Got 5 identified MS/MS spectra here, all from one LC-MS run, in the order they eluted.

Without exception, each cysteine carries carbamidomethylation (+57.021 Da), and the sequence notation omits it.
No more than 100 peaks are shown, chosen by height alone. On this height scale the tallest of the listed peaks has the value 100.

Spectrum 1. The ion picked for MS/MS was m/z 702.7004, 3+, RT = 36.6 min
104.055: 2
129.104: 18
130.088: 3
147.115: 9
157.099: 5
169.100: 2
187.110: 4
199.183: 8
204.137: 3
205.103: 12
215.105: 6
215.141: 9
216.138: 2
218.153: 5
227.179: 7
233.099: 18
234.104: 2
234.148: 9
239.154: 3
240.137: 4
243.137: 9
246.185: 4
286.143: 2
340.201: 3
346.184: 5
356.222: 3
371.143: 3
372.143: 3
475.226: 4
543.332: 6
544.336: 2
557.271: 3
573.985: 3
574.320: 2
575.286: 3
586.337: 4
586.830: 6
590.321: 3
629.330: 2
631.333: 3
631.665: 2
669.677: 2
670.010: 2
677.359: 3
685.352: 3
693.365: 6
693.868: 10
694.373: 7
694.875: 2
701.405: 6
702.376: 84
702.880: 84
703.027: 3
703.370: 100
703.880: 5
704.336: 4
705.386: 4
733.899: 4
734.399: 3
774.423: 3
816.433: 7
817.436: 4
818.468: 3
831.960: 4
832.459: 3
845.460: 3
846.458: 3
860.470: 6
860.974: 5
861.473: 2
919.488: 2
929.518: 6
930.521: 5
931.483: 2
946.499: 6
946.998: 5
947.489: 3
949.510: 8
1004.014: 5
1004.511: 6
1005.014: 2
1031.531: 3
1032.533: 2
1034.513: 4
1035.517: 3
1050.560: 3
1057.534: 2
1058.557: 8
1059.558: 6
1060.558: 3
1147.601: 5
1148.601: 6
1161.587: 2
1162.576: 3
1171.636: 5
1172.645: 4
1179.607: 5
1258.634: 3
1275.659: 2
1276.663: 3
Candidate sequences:
1. VDGDGPVGHIVVDSNGRGEVK (confidence 0.99)
Identified fragments:
y1	147.12
y2	246.19
y8	846.46
y13++	705.39
y14++	733.90
y16++	831.96
y17++	860.47
y19++	946.50
y19+++	631.33
y20++	1004.01
y20+++	669.68
b2	215.11
y1-H2O	129.10
y1-NH3	130.09
y15-H2O++	774.42
a2	187.11
y19+++ isotope	631.67
y20+++ isotope	670.01
y14++ isotope	734.40
y16++ isotope	832.46
y17++ isotope	860.97
y17++ 2nd isotope	861.47
y19++ isotope	947.00
y20++ isotope	1004.51
y20++ 2nd isotope	1005.01
Further peaks fit a co-eluting peptide: TMIELDGTPNKGK (2+), giving y2 204.14, b2 233.10, b3 346.18, b4 475.23, y5 543.33, y7 701.41, y8 816.43, y9 929.52, y10 1058.56

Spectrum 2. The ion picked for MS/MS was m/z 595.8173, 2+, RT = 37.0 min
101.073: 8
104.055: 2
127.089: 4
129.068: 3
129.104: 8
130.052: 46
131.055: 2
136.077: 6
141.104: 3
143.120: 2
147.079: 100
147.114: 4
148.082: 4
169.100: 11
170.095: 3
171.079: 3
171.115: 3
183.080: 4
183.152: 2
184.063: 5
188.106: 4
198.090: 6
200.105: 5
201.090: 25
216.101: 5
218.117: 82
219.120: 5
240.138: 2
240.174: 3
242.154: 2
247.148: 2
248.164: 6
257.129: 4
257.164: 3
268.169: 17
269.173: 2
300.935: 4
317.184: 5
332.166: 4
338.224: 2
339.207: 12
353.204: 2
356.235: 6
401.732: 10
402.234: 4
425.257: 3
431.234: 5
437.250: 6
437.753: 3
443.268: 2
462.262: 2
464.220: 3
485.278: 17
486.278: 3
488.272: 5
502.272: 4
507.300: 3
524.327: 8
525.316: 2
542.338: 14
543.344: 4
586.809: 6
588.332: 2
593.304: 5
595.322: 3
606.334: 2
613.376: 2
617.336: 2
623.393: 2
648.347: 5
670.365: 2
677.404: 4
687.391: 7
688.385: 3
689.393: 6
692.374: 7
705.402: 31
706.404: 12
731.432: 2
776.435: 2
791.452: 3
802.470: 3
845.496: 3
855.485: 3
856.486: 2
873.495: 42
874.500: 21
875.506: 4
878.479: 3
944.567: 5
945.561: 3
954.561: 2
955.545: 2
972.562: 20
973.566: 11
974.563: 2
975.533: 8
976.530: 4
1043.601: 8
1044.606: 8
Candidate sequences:
1. QSPSVVMVDTK (confidence 0.90)
Identified fragments:
y1	147.11
y2	248.16
y4	462.26
y5	593.30
y6	692.37
y7	791.45
y8	878.48
y9	975.53
y9++	488.27
b2	216.10
y1-H2O	129.10
y8-NH3++	431.23
b2-H2O	198.09
a1	101.07
a2	188.11
precursor-H2O++	586.81
imm M	104.06
y9 isotope	976.53
Further peaks fit a co-eluting peptide: KQVSVYPAVAQ (2+), giving y1 147.08, y2 218.12, b2 257.16, b3 356.24, b4 443.27, y5 485.28, b5 542.34, y6 648.35, b6 705.40, b8 873.50, b9 972.56, b10 1043.60

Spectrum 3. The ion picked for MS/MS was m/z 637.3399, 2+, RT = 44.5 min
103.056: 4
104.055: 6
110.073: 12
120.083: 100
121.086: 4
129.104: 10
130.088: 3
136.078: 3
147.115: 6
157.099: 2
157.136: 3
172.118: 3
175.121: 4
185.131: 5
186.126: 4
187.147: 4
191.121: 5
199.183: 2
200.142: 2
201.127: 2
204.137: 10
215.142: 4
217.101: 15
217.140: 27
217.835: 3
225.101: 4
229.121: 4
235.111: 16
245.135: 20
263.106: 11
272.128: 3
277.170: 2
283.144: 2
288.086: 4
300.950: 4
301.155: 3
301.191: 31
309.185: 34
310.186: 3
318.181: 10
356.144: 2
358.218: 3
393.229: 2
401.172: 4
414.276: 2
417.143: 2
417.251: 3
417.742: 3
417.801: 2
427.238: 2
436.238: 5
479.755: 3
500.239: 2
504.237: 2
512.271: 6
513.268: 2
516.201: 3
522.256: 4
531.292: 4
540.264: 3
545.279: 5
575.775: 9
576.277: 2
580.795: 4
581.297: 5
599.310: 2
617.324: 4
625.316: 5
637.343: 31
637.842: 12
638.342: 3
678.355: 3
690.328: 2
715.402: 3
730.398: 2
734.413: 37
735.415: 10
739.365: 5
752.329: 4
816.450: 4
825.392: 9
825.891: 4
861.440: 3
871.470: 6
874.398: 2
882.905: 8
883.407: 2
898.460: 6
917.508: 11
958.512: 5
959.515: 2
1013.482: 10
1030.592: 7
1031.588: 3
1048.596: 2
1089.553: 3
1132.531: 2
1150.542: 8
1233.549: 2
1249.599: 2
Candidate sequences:
1. LAMSHPMIAFR (confidence 0.99)
Identified fragments:
y1	175.12
y3	393.23
y6	734.41
y7	871.47
y7++	436.24
y8	958.51
y8++	479.76
y9	1089.55
y9++	545.28
y10++	580.80
b2	185.13
b5	540.26
b5-H2O	522.26
a2	157.14
a5	512.27
precursor++	637.34
int(MSH)	356.14
imm M	104.06
imm H	110.07
imm F	120.08
imm F isotope	121.09
y10++ isotope	581.30
precursor++ isotope	637.84
precursor++ 2nd isotope	638.34
y6 isotope	735.42
y8 isotope	959.52
Further peaks fit a co-eluting peptide: MLITTTEAIPGK (2+), giving y1 147.12, y2 204.14, b2 245.14, y3 301.19, b3 358.22, y4 414.28, y7 715.40, y8 816.45, y9 917.51, y10 1030.59

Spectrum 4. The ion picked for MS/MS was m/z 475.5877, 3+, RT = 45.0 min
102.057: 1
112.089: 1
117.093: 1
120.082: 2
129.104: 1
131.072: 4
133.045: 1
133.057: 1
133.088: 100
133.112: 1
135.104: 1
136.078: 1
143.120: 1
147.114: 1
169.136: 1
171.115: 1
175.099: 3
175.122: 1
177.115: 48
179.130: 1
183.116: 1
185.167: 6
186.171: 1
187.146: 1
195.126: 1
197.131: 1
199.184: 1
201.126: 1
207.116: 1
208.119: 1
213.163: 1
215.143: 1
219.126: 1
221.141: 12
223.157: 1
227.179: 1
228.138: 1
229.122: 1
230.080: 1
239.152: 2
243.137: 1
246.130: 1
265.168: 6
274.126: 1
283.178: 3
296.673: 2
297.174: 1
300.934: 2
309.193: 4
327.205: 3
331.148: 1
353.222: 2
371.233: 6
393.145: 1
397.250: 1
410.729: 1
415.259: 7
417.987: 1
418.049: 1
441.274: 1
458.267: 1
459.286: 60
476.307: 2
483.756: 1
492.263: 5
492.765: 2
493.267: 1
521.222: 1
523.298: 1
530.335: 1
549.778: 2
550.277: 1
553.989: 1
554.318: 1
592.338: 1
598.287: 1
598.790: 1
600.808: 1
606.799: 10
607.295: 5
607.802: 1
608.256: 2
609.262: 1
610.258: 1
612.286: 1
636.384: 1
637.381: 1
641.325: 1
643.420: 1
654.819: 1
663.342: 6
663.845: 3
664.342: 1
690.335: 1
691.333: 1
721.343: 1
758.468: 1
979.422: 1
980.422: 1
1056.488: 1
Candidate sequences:
1. VLNDYLDFNRR (confidence 0.90)
Identified fragments:
y1	175.12
y4	592.34
y4++	296.67
y6++	410.73
y7++	492.26
y8++	549.78
y9++	606.80
y10++	663.34
b2	213.16
b3	327.21
y5-NH3	690.34
y9-NH3++	598.29
b3-H2O	309.19
a2	185.17
imm R-NH3	112.09
imm F	120.08
imm Y	136.08
a2 isotope	186.17
y4++ isotope	297.17
y7++ isotope	492.77
y7++ 2nd isotope	493.27
y8++ isotope	550.28
y9-NH3++ isotope	598.79
y9++ isotope	607.30
y9++ 2nd isotope	607.80
y10++ isotope	663.85
y10++ 2nd isotope	664.34
y5-NH3 isotope	691.33

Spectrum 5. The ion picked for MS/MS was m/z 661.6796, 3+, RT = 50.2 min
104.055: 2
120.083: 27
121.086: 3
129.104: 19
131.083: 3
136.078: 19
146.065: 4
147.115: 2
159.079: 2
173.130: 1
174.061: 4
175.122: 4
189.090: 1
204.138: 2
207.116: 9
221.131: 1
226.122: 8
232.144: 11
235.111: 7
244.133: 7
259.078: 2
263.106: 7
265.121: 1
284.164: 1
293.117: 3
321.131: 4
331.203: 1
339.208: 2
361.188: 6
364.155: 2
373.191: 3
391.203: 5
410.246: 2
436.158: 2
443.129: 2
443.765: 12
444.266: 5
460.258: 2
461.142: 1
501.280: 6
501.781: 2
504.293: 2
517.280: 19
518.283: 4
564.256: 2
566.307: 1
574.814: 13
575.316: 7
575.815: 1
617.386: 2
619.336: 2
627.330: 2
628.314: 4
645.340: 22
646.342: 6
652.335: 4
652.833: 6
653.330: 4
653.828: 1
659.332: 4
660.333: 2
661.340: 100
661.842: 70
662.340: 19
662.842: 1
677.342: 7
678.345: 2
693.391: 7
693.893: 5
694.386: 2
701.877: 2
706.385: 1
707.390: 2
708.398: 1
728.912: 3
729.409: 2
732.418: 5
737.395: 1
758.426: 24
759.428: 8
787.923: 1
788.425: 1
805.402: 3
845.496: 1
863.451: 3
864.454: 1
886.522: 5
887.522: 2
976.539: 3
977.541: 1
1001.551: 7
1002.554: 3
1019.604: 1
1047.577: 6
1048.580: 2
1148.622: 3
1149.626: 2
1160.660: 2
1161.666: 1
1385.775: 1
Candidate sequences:
1. YAYEAPQLALMDSNLKR (confidence 0.99)
Identified fragments:
y1	175.12
y5	617.39
y7	863.45
y8	976.54
y9	1047.58
y10	1160.66
y12	1385.78
y12++	693.39
y13++	728.91
b2	235.11
a2	207.12
imm M	104.06
imm Y	136.08
y12++ isotope	693.89
y13++ isotope	729.41
y7 isotope	864.45
y8 isotope	977.54
y9 isotope	1048.58
y10 isotope	1161.67

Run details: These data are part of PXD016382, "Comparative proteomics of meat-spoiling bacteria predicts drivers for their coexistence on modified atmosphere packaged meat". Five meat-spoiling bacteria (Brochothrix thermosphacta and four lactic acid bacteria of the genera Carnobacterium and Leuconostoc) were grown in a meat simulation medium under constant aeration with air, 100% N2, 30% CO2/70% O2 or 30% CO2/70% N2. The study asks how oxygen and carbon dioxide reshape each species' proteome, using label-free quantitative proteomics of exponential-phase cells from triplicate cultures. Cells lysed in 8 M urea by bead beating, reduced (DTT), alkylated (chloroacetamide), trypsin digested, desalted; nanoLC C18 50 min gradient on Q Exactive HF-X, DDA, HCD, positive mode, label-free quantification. Conditions of this sample: material: bacterial cells; medium: meat simulation medium; time: exponential growth phase. Digested with trypsin. How were the spectra acquired? On Q Exactive HF-X, using HCD.